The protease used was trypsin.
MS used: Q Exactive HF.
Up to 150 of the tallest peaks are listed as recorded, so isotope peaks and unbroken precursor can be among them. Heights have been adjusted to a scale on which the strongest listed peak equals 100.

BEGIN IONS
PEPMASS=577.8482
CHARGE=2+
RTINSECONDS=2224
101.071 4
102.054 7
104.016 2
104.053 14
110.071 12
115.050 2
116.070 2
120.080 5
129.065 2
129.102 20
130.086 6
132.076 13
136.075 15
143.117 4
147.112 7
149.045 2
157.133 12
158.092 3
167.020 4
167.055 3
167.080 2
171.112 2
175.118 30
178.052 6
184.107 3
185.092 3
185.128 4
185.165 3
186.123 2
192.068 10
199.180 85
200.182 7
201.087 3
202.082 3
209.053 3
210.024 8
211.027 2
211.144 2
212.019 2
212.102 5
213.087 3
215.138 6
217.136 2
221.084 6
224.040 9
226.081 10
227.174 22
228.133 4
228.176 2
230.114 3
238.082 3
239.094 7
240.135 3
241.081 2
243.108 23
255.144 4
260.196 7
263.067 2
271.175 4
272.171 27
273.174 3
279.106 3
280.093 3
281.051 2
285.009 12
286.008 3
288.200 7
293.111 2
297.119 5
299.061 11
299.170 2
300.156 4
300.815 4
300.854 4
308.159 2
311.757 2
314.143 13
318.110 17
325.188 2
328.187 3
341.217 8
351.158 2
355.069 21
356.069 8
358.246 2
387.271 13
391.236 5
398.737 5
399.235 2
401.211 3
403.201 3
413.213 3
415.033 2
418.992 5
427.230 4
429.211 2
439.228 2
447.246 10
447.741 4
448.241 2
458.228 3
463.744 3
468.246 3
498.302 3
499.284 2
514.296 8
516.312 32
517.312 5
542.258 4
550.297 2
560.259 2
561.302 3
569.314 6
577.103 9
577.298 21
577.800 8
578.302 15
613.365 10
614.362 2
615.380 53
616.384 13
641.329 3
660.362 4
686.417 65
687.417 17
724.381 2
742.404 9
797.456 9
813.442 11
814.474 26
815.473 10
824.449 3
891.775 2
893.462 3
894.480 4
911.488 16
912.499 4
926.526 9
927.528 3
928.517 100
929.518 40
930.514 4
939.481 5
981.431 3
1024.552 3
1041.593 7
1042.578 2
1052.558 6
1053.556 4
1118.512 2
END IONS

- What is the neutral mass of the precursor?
  Computed: 1153.682 Da. Method: (m/z − 1.00728) × 2.

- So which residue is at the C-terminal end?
  R (arginine).

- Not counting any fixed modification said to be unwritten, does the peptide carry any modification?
  Nope.

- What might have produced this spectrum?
  LINQAVEVLR (0.99)

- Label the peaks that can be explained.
  175.118 = y1; 288.200 = y2; 387.271 = y3; 516.312 = y4; 615.380 = y5; 686.417 = y6; 814.474 = y7; 928.517 = y8; 1041.593 = y9; 227.174 = b2; 341.217 = b3; 158.092 = y1-NH3; 271.175 = y2-NH3; 498.302 = y4-H2O; 499.284 = y4-NH3; 398.737 = y7-H2O²⁺; 911.488 = y8-NH3; 199.180 = a2; 143.117 = int(AV-CO); 171.112 = int(AV); 228.133 = int(IN); 243.108 = int(NQ); 299.170 = int(QAV); 300.156 = int(AVE); 314.143 = int(NQA); 328.187 = int(VEV); 413.213 = int(NQAV); 427.230 = int(INQA); 101.071 = imm(Q); 102.054 = imm(E); 200.182 = a2 isotope; 228.176 = b2 isotope; 399.235 = y7-H2O²⁺ isotope; 517.312 = y4 isotope; 616.384 = y5 isotope; 687.417 = y6 isotope; 815.473 = y7 isotope; 912.499 = y8-NH3 isotope; 929.518 = y8 isotope; 930.514 = y8 2nd isotope

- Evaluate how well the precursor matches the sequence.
  Against the calculated m/z of 577.8482, the error is -0.1 ppm.